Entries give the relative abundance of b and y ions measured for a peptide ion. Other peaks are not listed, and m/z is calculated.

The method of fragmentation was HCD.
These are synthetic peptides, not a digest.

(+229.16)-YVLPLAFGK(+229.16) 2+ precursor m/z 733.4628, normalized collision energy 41
{393.234, 100} b1
{492.302, 86} b2
{861.540, 47} y6
{605.386, 45} b3
{433.297, 30} y2
{580.366, 27} y3
{651.403, 25} y4
{376.276, 14} y1
{974.624, 8} y7
{764.487, 7} y5
{815.523, 7} b5
{886.560, 5} b6
{702.439, 3} b4
{1073.692, 3} y8

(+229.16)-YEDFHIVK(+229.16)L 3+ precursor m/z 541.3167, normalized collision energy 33
{461.219, 100} b5(2+)
{588.428, 83} y3
{637.303, 57} b3
{784.371, 47} b4
{489.360, 44} y2
{701.512, 36} y4
{493.323, 25} y6(2+)
{517.761, 20} b6(2+)
{419.789, 15} y5(2+)
{921.430, 7} b5
{567.295, 5} b7(2+)
{522.276, 3} b2
{393.234, 2} b1
{838.571, 1} y5

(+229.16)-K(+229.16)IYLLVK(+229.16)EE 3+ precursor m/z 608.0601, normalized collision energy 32
{488.833, 100} b4(2+)
{432.291, 97} b3(2+)
{545.375, 93} b5(2+)
{634.361, 51} y3
{594.910, 48} b6(2+)
{733.429, 47} y4
{846.513, 43} y5
{350.760, 42} b2(2+)
{294.218, 28} b1(2+)
{959.597, 23} y6
{1122.661, 14} y7
{587.428, 9} b1
{1089.744, 9} b5
{976.660, 8} b4
{1235.745, 7} y8
{773.539, 5} b7(2+)
{863.576, 5} b3
{1188.812, 5} b6
{148.060, 3} y1
{700.512, 3} b2

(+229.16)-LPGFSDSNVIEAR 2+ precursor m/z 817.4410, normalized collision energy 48
{246.156, 100} y2
{175.119, 82} y1
{343.254, 75} b1
{788.426, 31} y7
{497.328, 20} b3
{644.397, 13} b4
{375.199, 11} y3
{488.283, 10} y4
{846.456, 9} b6
{587.351, 6} y5
{1047.531, 6} b8
{701.394, 4} y6
{731.429, 4} b5
{1291.628, 4} y12
{440.307, 3} b2
{903.453, 3} y8
{933.488, 3} b7
{990.485, 2} y9
{1194.575, 2} y11

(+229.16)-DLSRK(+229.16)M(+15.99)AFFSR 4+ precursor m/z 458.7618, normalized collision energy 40
{345.197, 100} b1
{475.276, 66} b8(3+)
{175.119, 60} y1
{409.219, 45} y3
{556.288, 45} y4
{458.281, 44} b2
{627.325, 39} y5
{545.313, 26} b3
{351.211, 19} b4(2+)
{262.151, 18} y2
{701.414, 7} b4
{524.299, 5} b9(3+)
{553.309, 5} b10(3+)
{603.357, 5} b6(2+)
{426.253, 4} b7(3+)
{496.617, 4} y10(3+)
{278.648, 2} y4(2+)
{402.574, 2} b6(3+)

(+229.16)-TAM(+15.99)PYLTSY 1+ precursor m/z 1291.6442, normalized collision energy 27
{549.290, 100} b3
{922.491, 64} b6
{1023.538, 43} b7
{809.406, 40} b5
{402.255, 36} b2
{743.361, 31} y6
{1110.570, 20} b8
{331.218, 15} b1
{890.396, 6} y7
{646.343, 4} b4
{483.245, 2} y4
{269.113, 1} y2
{370.161, 1} y3
{961.434, 1} y8

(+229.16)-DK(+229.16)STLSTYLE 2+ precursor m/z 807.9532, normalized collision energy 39
{545.829, 100} b6(2+)
{502.313, 61} b5(2+)
{596.353, 52} b7(2+)
{345.197, 28} b1
{261.145, 22} y2
{148.060, 17} y1
{677.885, 12} b8(2+)
{890.535, 9} b4
{702.455, 7} b2
{1003.619, 7} b5
{1090.651, 7} b6
{789.487, 6} b3
{734.427, 4} b9(2+)
{1191.698, 3} b7

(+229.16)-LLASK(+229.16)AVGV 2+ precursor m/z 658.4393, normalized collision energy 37
{521.855, 100} b6(2+)
{343.254, 91} b1
{571.389, 86} b7(2+)
{486.336, 50} b5(2+)
{456.338, 44} b2
{599.900, 29} b8(2+)
{527.375, 28} b3
{973.624, 26} y8
{860.540, 22} y7
{789.503, 17} y6
{614.407, 11} b4
{702.471, 7} y5
{175.108, 2} y2
{1042.703, 2} b6

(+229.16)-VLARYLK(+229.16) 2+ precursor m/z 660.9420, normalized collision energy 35
{652.423, 100} y3
{376.276, 16} y1
{329.239, 8} b1
{992.645, 6} y6
{489.360, 5} y2
{945.608, 4} b6
{669.461, 4} b4
{442.323, 3} b2
{513.360, 3} b3
{879.561, 3} y5
{440.284, 2} y5(2+)
{473.308, 2} b6(2+)
{496.826, 2} y6(2+)
{808.524, 1} y4
{832.524, 1} b5
{335.234, 1} b4(2+)

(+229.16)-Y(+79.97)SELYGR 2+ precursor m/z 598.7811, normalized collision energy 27
{802.359, 100} b4
{175.119, 99} y1
{508.288, 94} y4
{689.274, 94} b3
{232.140, 92} y2
{395.204, 89} y3
{965.422, 78} b5
{1022.443, 42} b6
{473.200, 18} b1
{724.362, 13} y6